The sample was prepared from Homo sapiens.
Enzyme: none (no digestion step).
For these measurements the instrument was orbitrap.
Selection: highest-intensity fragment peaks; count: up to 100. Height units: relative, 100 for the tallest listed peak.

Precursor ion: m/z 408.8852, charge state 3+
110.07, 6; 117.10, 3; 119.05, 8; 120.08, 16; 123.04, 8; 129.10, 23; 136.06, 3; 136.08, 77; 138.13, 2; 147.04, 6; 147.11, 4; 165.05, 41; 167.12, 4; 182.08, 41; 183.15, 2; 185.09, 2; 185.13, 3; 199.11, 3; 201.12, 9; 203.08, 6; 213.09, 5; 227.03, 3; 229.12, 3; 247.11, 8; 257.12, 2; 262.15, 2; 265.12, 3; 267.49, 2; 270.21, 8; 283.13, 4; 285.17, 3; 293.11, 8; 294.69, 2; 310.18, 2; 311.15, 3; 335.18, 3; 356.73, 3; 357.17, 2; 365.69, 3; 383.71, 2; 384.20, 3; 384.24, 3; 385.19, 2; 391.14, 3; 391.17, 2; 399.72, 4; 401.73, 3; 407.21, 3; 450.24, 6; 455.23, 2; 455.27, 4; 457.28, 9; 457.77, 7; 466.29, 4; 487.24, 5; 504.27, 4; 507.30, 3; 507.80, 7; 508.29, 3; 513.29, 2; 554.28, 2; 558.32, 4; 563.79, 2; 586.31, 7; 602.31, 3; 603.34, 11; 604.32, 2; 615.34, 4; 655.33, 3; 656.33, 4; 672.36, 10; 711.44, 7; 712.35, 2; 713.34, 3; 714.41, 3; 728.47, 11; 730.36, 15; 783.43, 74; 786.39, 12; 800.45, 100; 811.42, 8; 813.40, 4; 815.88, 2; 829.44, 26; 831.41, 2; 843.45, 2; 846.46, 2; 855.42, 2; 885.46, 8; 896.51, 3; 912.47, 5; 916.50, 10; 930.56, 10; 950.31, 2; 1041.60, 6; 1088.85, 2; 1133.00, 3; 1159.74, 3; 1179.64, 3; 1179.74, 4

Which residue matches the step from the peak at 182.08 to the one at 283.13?
The gap is 101.05, which matches threonine (T), residue mass 101.05.

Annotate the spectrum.
182.08: y1 +Y, 283.13: y2 +T, 384.24: b3 +VQR, 455.27: b4 +A, 586.31: b5 +M, 714.41: b6 +K, 829.44: b7 +D, 265.12: y2-18, 554.28: y9-18^2+, 811.42: b7-18, 513.29: b9-18^2+, 558.32: a5, 487.24: internal QRAM, 136.08: immonium Y

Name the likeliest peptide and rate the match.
{"VQRAMKDLTY": "confident, 99%"}

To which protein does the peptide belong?
Polyunsaturated fatty acid 5-lipoxygenase (ALOX5, P09917), residues 437 to 446.